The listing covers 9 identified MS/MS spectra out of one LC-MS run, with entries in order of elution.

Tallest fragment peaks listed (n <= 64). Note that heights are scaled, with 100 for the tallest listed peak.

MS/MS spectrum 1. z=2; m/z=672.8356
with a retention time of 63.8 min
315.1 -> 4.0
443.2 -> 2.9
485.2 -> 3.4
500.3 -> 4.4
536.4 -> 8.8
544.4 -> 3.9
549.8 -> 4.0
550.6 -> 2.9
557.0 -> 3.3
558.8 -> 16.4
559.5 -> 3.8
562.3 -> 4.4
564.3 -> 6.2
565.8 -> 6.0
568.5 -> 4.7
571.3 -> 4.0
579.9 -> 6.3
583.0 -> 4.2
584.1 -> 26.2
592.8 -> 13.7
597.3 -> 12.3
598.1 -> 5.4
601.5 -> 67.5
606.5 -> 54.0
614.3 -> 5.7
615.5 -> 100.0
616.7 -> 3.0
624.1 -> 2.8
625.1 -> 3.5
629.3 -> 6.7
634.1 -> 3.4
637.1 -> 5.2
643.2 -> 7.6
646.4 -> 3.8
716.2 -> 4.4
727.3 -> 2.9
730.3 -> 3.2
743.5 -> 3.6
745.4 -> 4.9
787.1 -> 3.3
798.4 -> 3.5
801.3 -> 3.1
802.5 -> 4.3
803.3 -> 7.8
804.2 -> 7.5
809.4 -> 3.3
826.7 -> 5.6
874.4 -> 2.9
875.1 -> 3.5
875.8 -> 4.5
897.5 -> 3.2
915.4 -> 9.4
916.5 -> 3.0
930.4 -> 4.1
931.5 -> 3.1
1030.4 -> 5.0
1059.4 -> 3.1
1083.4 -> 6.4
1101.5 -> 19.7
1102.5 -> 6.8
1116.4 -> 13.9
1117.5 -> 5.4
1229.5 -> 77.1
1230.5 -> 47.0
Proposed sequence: DAKVGSATAEEGIP
Confidence: 95%
Peaks accounted for: b3 (315.1); a5 (443.2); b12++ (558.8); y6-H2O (597.3); y6-H2O isotope (598.1); y13-H2O++ or b13-H2O++ (606.5); y13++ or b13++ (615.5); b7 (629.3); b8 (730.3); b9 (801.3); y9 (874.4); b10 (930.4); y11 (1030.4); b11 (1059.4); b12 (1116.4); b12 isotope (1117.5); y13 (1229.5); y13 isotope (1230.5)

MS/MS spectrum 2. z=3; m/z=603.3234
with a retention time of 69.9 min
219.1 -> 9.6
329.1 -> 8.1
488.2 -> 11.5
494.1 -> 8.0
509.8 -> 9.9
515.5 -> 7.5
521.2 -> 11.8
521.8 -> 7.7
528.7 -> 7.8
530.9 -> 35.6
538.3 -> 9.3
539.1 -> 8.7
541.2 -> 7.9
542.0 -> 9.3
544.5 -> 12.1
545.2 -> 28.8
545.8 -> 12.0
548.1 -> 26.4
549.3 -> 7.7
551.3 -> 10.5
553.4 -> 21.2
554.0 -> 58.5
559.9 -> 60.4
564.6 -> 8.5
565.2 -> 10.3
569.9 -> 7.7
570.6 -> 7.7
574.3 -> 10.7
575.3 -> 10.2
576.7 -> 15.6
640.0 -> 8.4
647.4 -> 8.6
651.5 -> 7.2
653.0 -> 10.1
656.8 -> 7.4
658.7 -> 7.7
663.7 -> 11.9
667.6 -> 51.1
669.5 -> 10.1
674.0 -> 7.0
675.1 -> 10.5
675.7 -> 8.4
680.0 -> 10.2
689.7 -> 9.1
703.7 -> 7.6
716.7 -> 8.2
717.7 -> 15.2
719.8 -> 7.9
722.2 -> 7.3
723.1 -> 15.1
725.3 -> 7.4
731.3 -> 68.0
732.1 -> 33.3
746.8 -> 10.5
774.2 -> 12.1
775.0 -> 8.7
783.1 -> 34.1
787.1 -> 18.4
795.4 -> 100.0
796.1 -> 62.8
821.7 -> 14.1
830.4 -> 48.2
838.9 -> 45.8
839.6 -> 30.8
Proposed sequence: DKDTKLYERALQQSL
Confidence: 99%
Peaks accounted for: y2 (219.1); y3-H2O (329.1); b12+++ or b8-H2O++ (488.2); b13+++ (530.9); b14+++ (559.9); y14+++ (565.2); b11++ (667.6); y11++ (675.1); y12++ (725.3); b12++ (731.3); y13++ (783.1); b13++ (795.4); b14++ (838.9)

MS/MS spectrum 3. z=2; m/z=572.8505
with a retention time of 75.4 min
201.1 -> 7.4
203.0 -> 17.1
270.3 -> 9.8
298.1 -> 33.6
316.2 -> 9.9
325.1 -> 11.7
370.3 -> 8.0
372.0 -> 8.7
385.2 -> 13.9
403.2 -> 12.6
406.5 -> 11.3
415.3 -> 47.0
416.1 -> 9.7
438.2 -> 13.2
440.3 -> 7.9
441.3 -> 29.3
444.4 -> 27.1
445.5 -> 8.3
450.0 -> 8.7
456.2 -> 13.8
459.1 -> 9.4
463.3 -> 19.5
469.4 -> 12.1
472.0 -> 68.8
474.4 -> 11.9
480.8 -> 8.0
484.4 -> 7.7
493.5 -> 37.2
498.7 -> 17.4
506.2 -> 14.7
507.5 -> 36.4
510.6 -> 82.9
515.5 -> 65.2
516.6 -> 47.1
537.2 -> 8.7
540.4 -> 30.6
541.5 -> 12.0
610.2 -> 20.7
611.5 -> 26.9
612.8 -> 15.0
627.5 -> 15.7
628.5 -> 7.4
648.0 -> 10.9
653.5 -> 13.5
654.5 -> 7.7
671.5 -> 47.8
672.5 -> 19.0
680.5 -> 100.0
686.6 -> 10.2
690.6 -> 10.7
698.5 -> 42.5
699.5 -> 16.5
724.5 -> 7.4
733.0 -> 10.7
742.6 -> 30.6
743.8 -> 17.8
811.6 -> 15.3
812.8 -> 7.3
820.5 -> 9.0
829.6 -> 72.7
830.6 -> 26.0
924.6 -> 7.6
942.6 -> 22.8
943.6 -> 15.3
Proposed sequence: DSLSAVKKLAL
Confidence: 99%
Peaks accounted for: b2 or y2 (203.0); b3-H2O or y3-H2O (298.1); b3 or y3 (316.2); y7++ (372.0); b4-H2O (385.2); b4 (403.2); y8++ or b8++ (415.3); y4 (444.4); y4 isotope (445.5); b5-H2O (456.2); y9++ or b9++ (472.0); b5 (474.4); b10++ (507.5); y10++ (515.5); y6 (671.5); y6 isotope (672.5); y7-H2O (724.5); y7 (742.6); b8-H2O or y8-H2O (811.6); y8 (829.6); y8 isotope (830.6); b9 or y9 (942.6)

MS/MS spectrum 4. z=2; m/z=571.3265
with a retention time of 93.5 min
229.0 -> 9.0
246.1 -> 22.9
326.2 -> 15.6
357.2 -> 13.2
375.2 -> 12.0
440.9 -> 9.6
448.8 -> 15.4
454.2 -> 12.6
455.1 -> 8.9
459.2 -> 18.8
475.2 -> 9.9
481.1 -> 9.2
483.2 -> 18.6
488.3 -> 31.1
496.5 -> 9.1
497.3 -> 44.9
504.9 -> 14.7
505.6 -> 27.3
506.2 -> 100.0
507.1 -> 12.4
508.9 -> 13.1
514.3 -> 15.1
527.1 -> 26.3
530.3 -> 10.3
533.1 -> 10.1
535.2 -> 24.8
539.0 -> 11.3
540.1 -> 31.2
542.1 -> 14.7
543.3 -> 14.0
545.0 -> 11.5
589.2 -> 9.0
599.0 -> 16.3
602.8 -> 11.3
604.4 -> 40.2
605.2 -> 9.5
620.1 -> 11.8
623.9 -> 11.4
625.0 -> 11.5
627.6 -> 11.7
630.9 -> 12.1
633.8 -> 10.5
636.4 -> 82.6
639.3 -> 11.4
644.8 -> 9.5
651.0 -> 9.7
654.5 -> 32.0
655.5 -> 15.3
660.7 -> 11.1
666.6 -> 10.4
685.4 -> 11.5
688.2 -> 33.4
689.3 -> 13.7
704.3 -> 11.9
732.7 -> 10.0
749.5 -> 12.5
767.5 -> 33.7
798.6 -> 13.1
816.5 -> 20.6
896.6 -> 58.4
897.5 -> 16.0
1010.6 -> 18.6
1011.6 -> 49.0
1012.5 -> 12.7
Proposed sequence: DPIKVTLENL
Confidence: 99%
Peaks accounted for: y2 (246.1); b3 (326.2); y3-H2O (357.2); y3 (375.2); b4 (454.2); y4 (488.3); y5 (589.2); b6-H2O (636.4); b6 (654.5); b6 isotope (655.5); y6 (688.2); y6 isotope (689.3); b7-H2O (749.5); b7 (767.5); y7 (816.5); b8 (896.6); b8 isotope (897.5); b9 (1010.6)

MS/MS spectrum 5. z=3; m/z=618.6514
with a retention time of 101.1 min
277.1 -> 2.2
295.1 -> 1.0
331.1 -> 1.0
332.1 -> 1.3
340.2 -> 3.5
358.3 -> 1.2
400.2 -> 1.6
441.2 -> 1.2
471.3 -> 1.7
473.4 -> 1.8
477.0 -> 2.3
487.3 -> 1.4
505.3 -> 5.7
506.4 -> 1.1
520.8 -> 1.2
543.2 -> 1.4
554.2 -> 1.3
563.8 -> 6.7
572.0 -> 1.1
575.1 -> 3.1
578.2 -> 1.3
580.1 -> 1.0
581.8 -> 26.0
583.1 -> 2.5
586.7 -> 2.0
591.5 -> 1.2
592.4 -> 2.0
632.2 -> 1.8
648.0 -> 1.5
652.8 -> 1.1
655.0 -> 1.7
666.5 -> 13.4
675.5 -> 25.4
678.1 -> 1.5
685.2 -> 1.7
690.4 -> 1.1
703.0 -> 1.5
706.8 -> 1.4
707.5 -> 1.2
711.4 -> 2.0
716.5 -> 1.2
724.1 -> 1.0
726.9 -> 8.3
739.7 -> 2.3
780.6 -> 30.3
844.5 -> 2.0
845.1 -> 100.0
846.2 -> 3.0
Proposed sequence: DGLIRIHDDNLSPLEF
Confidence: 90%
Peaks accounted for: y2-H2O (277.1); y4 (505.3); y4 isotope (506.4); b15+++ (563.8); b12-H2O++ (666.5); b12++ (675.5); b14++ (780.6); b15++ (845.1)

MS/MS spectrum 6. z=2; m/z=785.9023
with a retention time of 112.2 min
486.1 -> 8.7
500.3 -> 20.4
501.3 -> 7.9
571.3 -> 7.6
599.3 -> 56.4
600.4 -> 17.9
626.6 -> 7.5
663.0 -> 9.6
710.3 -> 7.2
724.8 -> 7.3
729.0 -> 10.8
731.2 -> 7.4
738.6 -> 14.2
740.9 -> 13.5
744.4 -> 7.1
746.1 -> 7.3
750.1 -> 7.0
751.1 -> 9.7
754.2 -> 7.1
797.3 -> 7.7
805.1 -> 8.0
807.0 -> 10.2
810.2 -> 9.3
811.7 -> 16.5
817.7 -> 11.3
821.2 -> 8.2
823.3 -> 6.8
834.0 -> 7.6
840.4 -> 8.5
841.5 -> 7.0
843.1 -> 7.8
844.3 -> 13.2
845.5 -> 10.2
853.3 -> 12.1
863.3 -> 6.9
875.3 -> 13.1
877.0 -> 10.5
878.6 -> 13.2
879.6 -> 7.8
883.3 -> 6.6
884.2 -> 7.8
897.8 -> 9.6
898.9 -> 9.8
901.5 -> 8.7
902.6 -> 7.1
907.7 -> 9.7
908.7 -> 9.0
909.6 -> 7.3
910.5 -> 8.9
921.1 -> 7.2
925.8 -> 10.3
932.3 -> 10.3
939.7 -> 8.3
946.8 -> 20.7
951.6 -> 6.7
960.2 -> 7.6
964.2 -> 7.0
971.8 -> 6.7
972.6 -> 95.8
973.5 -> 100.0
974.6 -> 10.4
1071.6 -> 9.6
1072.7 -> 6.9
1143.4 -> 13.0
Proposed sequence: DAEIAVPNVSNVTEL
Confidence: 90%
Peaks accounted for: b5 (500.3); b5 isotope (501.3); a6 (571.3); b6 (599.3); b6 isotope (600.4); y7-NH3 (744.4); y9 (972.6); y10 (1071.6); y10 isotope (1072.7)

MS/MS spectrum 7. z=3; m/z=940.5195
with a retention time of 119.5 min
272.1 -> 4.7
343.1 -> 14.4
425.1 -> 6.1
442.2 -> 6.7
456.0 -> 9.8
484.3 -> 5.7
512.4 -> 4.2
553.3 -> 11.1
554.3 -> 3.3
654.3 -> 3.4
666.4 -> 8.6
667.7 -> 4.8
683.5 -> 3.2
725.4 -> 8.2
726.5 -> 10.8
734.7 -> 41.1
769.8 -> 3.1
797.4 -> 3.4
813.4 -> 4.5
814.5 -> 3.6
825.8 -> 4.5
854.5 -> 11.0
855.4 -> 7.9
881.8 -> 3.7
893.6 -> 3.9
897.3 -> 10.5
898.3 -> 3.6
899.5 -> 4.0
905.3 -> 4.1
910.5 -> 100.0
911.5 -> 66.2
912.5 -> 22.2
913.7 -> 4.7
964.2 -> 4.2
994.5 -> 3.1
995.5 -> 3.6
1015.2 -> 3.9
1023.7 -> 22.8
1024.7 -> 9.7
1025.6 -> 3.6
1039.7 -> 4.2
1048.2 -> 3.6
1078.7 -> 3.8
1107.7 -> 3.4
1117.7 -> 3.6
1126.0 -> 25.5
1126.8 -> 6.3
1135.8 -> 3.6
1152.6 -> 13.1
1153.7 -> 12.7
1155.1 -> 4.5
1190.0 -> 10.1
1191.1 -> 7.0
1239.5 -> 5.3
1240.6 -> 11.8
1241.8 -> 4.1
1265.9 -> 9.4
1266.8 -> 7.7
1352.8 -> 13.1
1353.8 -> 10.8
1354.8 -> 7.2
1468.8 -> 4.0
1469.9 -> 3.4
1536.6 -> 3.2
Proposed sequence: (+42.01)-SAAAVKGVQASLDNLSLEIPFIQHRL
Confidence: 99%
Peaks accounted for: b3 (272.1); b4 (343.1); b5 (442.2); y7++ (456.0); y8++ (512.4); y4 (553.3); y4 isotope (554.3); y5 (666.4); b15-H2O++ (725.4); b8 (726.5); b15++ (734.7); y6 (813.4); b9 (854.5); y7 (910.5); y7 isotope (911.5); b11-H2O (994.5); y8 (1023.7); y8 isotope (1024.7); b12-H2O (1107.7); y9 (1152.6); y21++ (1190.0); y22++ (1239.5); b13 (1240.6); y10 (1265.9); y11 (1352.8); y11 isotope (1353.8)

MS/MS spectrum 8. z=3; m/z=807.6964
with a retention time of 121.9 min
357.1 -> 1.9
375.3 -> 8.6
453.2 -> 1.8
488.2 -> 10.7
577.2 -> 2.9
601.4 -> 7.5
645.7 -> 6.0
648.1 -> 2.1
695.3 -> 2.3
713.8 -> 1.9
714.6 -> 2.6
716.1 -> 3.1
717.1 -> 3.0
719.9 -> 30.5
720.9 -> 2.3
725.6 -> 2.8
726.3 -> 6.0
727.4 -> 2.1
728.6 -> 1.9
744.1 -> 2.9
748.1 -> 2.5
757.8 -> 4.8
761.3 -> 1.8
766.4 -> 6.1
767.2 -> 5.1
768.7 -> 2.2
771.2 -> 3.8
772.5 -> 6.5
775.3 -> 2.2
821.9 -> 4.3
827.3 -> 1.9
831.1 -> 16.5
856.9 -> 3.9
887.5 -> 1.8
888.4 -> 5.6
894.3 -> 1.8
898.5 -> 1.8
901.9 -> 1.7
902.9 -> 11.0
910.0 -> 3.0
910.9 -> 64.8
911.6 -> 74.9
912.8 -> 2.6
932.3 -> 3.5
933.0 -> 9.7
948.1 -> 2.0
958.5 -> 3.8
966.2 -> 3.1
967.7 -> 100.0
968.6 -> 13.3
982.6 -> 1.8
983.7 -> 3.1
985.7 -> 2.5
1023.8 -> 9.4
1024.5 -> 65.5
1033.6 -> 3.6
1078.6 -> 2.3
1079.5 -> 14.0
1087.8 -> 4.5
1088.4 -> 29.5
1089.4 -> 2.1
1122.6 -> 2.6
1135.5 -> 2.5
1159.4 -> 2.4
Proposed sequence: DMQLIC(+57.02)ETYDIMKRGLGMSC(+57.02)
Confidence: 90%
Peaks accounted for: b3 (375.3); b4 (488.2); b5 (601.4); y12++ (716.1); y13++ (766.4); y14++ (831.1); y15++ (910.9); y16++ (967.7); y17++ (1023.8); b18++ (1078.6); y18++ (1088.4)

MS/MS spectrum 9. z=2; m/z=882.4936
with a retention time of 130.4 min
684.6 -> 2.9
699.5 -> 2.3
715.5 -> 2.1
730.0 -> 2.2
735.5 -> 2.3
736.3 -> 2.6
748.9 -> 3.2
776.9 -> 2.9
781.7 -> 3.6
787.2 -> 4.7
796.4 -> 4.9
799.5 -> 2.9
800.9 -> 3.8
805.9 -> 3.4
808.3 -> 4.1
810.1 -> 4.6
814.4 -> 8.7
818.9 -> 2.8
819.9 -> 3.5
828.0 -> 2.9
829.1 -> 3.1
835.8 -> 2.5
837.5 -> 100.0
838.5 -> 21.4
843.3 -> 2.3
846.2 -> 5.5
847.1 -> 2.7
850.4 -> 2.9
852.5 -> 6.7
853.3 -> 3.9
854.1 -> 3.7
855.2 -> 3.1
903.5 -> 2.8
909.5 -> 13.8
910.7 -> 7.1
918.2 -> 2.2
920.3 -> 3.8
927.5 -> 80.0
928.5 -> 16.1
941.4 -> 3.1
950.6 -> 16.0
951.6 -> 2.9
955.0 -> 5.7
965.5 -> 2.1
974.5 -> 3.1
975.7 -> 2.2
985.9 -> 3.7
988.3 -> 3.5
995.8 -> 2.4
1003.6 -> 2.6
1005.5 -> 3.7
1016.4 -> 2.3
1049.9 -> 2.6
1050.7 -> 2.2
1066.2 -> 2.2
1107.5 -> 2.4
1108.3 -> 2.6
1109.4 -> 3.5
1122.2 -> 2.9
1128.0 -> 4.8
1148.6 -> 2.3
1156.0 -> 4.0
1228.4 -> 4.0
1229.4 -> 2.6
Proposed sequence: DLAQSTVVLPPLPTEIA
Confidence: 90%
Peaks accounted for: b7 (715.5); b8-H2O (796.4); b8 (814.4); y8 (837.5); y8 isotope (838.5); b9-H2O (909.5); b9 (927.5); b9 isotope (928.5); y9 (950.6); y9 isotope (951.6); y11 (1148.6)

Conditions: The biological material was derived from Schizosaccharomyces pombe OY26. Sample conditions: strain: oy26; material: whole cell lysate; extract: in-gel digest with AspN. Protease for the digest: Asp-N. The spectra come from LTQ Orbitrap Elite, and fragmentation was by CID. Fragment tolerance: 0.5 m/z.